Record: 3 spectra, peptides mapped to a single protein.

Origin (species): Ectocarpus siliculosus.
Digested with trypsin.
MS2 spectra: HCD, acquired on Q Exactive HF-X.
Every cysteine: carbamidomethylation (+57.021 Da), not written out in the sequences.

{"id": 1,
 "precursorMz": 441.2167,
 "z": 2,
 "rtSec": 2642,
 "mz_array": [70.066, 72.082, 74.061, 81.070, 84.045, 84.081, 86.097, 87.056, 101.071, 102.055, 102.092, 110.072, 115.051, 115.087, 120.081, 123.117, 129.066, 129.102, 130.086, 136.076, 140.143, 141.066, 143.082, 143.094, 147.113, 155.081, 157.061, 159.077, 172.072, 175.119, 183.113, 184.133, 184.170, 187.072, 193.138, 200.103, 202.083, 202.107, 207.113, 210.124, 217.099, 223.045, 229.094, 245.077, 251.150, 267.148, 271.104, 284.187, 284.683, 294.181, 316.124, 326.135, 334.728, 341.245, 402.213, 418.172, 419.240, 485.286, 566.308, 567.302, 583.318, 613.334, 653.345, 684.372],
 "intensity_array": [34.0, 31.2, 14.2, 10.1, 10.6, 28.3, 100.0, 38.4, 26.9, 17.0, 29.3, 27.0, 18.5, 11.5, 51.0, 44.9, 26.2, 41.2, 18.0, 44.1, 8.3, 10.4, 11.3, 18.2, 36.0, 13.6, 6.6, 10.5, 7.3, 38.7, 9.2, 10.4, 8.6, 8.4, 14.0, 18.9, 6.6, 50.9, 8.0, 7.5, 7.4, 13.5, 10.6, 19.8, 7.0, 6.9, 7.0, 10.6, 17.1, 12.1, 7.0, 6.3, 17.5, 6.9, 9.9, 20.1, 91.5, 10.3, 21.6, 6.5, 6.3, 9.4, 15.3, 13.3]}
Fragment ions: 175.119: y1 +R, 419.240: y3 +PF, 566.308: y4 +F, 653.345: y5 +S, 115.051: b2 +GG, 229.094: b3 +N, 316.124: b4 +S, 402.213: y3-NH3, 87.056: a2, 70.066: imm P, 120.081: imm F
Best match: GGNSFPFR (prob. 99%)

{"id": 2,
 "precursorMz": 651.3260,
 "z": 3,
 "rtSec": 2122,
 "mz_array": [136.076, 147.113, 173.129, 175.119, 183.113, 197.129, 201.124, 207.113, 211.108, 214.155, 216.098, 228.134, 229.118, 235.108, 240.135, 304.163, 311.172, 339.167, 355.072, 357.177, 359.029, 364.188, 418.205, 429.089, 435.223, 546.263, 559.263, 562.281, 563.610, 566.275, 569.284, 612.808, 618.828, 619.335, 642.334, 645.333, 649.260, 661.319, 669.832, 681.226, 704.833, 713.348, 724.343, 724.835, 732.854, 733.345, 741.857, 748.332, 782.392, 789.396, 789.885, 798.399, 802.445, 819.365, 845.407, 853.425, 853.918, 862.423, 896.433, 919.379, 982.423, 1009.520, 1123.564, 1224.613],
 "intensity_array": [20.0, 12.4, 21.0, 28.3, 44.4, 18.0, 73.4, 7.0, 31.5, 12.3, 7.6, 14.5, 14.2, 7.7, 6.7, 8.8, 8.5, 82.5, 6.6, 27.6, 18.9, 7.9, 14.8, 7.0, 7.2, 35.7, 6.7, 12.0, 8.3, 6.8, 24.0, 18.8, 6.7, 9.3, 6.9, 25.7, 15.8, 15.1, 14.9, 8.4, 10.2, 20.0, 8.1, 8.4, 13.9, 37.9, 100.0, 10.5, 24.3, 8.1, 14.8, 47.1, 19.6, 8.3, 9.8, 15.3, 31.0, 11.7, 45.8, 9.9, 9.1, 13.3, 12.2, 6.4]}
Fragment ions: 175.119: y1 +R, 304.163: y2 +E, 418.205: y3 +N, 546.263: y4 +Q, 645.333: y5 +V, 782.392: y6 +H, 896.433: y7 +N, 1009.520: y8 +I, 1123.564: y9 +N, 562.281: y9++, 1224.613: y10 +T, 612.808: y10++, 669.832: y11++ +N, 713.348: y12++ +S, 741.857: y13++ +G, 798.399: y14++ +L, 862.423: y15++ +Q, 229.118: b2 +EV, 357.177: b3 +Q, 661.319: y11-NH3++, 704.833: y12-NH3++, 732.854: y13-H2O++, 733.345: y13-NH3++, 789.396: y14-H2O++, 789.885: y14-NH3++, 853.425: y15-H2O++, 853.918: y15-NH3++, 211.108: b2-H2O, 339.167: b3-H2O, 201.124: a2, 216.098: int NT, 228.134: int VQ
Best match: EVQLGSNTNINHVQNER (prob. 99%)

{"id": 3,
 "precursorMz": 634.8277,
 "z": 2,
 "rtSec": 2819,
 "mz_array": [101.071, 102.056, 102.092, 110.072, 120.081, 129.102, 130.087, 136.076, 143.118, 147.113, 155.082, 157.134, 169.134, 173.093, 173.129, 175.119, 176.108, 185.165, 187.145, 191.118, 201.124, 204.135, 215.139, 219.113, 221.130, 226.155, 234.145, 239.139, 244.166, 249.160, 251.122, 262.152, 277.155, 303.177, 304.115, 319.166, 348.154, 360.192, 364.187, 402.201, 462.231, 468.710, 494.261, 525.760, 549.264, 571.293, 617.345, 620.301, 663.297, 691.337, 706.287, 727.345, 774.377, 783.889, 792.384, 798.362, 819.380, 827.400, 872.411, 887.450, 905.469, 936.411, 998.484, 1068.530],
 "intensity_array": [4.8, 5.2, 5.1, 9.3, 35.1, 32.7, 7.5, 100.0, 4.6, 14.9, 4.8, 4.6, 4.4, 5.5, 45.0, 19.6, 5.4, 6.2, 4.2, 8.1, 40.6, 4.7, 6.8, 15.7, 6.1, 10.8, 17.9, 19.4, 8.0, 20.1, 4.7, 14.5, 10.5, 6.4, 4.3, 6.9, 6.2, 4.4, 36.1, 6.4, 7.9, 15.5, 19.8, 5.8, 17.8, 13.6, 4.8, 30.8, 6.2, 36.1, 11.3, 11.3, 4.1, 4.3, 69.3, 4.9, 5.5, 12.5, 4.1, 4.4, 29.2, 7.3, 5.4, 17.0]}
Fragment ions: 175.119: y1 +R, 262.152: y2 +S, 462.231: y4 +AE, 549.264: y5 +S, 620.301: y6 +A, 691.337: y7 +A, 792.384: y8 +T, 905.469: y9 +L, 1068.530: y10 +Y, 201.124: b2 +SL, 364.187: b3 +Y, 774.377: y8-H2O, 525.760: y10-H2O++, 173.129: a2, 155.082: int TA-H2O, 173.093: int TA, 187.145: int LT-CO, 215.139: int LT, 249.160: int LY-CO, 277.155: int LY, 102.056: imm E, 136.076: imm Y
Best match: SLYLTAASAESR (prob. 99%)

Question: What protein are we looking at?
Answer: Uncharacterized protein (Esi_0094_0056, D7G915).

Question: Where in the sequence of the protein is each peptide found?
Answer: GGNSFPFR (117-124), SLYLTAASAESR (149-160), EVQLGSNTNINHVQNER (227-243).

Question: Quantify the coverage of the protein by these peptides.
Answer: 37 of 537 residues; coverage 7%.